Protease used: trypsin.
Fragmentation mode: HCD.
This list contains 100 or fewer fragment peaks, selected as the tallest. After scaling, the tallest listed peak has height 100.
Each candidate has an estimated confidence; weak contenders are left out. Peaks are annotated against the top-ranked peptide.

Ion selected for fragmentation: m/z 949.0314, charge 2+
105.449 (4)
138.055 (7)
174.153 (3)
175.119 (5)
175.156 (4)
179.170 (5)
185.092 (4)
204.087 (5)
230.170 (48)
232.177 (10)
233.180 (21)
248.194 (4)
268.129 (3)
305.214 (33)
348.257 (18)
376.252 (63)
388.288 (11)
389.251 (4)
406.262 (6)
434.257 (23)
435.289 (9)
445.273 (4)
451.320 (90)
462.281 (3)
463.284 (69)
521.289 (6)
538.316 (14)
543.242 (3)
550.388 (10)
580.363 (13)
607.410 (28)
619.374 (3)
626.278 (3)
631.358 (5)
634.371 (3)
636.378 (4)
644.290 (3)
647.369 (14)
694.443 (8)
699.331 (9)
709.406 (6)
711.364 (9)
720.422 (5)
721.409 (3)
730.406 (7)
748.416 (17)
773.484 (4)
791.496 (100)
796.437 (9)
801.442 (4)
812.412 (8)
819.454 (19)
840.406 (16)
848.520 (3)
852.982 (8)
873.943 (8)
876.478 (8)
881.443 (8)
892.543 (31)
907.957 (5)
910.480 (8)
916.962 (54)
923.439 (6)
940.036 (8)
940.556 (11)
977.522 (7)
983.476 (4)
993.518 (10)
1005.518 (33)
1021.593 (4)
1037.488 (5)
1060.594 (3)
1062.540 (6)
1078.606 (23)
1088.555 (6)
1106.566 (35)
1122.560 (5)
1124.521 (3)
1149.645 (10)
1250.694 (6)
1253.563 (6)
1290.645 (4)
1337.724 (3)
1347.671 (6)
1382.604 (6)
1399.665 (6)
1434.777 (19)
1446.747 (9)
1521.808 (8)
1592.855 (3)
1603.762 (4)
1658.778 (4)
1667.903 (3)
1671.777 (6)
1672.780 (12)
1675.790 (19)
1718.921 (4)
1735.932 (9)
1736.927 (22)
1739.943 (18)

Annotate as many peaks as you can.
  451.320 y(1) +K(+304.21)
  550.388 y(2) +V
  607.410 y(3) +G
  694.443 y(4) +S
  791.496 y(5) +P
  892.543 y(6) +T
  1021.593 y(7) +E
  1078.606 y(8) +G
  1149.645 y(9) +A
  1250.694 y(10) +T
  1337.724 y(11) +S
  1434.777 y(12) +P
  1521.808 y(13) +S
  376.252 b(1) +(+304.21)-A
  463.284 b(2) +S
  647.369 b(4) +PS
  748.416 b(5) +T
  819.454 b(6) +A
  876.478 b(7) +G
  1005.518 b(8) +E
  1106.566 b(9) +T
  1290.645 b(11) +PS
  1347.671 b(12) +G
  1446.747 b(13) +V
  773.484 y(5)-H2O
  1060.594 y(8)-H2O
  445.273 b(2)-H2O
  730.406 b(5)-H2O
  801.442 b(6)-H2O
  1088.555 b(9)-H2O
  348.257 a(1)
  435.289 a(2)
  619.374 a(4)
  720.422 a(5)
  977.522 a(8)
  185.092 int(SP)
  543.242 int(PSTAGE)
  305.214 cleaved tag

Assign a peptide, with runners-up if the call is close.
- (+304.21)-ASPSTAGETPSGVK(+304.21) (99%)

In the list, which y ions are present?
y1, y2, y3, y4, y5, y6, y7, y8, y9, y10, y11, y12 and y13.

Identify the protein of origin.
Translation initiation factor eIF2B subunit delta (EIF2B4, Q9UI10, Homo sapiens), residues 129 to 142.

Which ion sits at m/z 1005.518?
m/z 1005.518 is labelled b(8), which refers to the first 8 residues (ASPSTAGE), charge 1+.